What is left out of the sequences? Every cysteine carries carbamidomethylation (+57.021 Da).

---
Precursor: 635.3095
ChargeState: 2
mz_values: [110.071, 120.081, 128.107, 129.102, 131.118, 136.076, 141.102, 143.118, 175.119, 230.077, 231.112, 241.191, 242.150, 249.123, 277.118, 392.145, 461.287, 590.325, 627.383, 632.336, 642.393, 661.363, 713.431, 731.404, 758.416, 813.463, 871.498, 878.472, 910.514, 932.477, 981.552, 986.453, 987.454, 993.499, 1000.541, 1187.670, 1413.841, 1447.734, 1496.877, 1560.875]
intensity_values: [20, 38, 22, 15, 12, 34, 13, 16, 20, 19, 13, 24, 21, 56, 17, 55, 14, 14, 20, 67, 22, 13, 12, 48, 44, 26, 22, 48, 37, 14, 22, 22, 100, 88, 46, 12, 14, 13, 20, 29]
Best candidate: (+42.01)-AYDFVSQEIR, probability 80%
Peak identities:
175.12,y1
632.34,y5
731.40,y6
878.47,y7
993.50,y8
277.12,b2
392.15,b3
249.12,a2
120.08,imm. F
136.08,imm. Y

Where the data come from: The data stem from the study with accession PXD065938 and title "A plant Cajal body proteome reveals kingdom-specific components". Species: Nicotiana benthamiana. Sample conditions: material: leaf nuclear fractions and isolated Cajal bodies; extract: fluorescence-activated sorted nuclei and particles, crosslink reversed; method: label-free, Orbitrap Exploris 480, top20 HCD; pooled peak list. Proteins were subjected to digestion with trypsin. Fragment m/z values are singly charged equivalents where a charge could be assigned, and as recorded otherwise.